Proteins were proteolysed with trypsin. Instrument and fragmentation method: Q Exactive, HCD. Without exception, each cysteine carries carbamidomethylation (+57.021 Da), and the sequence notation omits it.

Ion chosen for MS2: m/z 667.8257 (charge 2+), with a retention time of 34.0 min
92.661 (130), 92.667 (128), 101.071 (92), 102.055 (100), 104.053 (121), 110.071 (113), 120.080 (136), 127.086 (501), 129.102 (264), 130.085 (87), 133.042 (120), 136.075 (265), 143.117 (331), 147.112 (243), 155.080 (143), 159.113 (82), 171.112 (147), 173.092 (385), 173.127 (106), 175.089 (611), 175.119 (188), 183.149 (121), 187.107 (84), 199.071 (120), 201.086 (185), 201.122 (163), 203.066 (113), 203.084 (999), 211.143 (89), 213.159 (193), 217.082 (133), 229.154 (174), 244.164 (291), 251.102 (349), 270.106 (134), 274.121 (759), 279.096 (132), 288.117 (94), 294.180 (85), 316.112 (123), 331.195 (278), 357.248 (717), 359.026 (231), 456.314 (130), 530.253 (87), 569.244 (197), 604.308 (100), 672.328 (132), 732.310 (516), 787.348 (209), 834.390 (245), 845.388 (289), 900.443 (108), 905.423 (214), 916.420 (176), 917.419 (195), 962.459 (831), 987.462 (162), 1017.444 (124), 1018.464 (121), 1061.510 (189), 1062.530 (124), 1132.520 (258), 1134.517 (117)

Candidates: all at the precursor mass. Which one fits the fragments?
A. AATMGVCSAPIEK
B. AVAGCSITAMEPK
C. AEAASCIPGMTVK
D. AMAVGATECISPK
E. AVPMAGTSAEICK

AMAVGATECISPK (D). Ion matches (b and y): 1 for A, 4 for B, 2 for C, 10 for D and 2 for E.

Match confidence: high
Peak annotations:
m/z 102.055: imm. E
m/z 104.053: imm. M
m/z 129.102: y(1)-18
m/z 130.085: y(1)-17
m/z 133.042: imm. C(cam)
m/z 147.112: y(1)
m/z 175.089: a(2)
m/z 203.084: b(2)
m/z 244.164: y(2)
m/z 274.121: b(3)
m/z 331.195: y(3)
m/z 604.308: y(5)
m/z 834.390: y(7)
m/z 905.423: y(8)
m/z 962.459: y(9)
m/z 1061.510: y(10)
Likely co-fragmented peptide: AEDTAIYYCAR [z=2] - y(1) 175.119, b(2) 201.086, b(3) 316.112, y(4) 569.244, y(5) 732.310, y(6) 845.388